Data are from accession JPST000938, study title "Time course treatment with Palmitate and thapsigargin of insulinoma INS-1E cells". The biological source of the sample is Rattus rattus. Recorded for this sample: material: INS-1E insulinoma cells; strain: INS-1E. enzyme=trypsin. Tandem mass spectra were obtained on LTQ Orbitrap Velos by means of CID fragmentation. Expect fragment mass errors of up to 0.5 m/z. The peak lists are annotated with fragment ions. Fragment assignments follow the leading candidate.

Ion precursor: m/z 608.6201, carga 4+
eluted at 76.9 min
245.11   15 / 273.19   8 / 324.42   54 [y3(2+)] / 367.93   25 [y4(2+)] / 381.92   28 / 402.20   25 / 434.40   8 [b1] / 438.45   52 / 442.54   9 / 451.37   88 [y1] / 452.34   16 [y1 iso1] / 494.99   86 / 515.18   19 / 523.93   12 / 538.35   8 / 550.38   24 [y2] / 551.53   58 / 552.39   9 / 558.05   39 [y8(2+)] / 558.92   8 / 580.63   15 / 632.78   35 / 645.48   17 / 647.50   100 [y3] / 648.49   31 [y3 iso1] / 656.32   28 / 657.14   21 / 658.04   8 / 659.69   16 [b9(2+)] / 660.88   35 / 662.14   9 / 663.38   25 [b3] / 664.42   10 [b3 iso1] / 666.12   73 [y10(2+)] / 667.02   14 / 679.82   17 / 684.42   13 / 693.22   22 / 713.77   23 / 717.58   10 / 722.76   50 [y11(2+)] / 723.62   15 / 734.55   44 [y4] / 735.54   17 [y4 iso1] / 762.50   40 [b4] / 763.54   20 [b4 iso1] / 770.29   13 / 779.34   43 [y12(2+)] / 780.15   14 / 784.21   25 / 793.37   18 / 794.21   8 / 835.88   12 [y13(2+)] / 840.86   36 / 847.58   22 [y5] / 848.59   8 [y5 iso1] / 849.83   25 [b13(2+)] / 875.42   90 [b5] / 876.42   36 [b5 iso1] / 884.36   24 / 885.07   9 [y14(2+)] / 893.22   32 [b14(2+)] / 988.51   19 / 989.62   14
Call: [iTRAQ8plex]-ETQVILLDTPGIISPVK[iTRAQ8plex]
Posterior probability: 0.99
Alternatives: none close
PTMs: an iTRAQ 8-plex tag on the N-terminus and an iTRAQ 8-plex tag on K17 | Precursor error: -1.9 ppm | Matched intensity: 55% | Backbone bonds with an ion: 12 of 16 | Observed mass: 2430.451 Da | Order not shown by the fragments: T2-Q3, D8-T9, P10-I12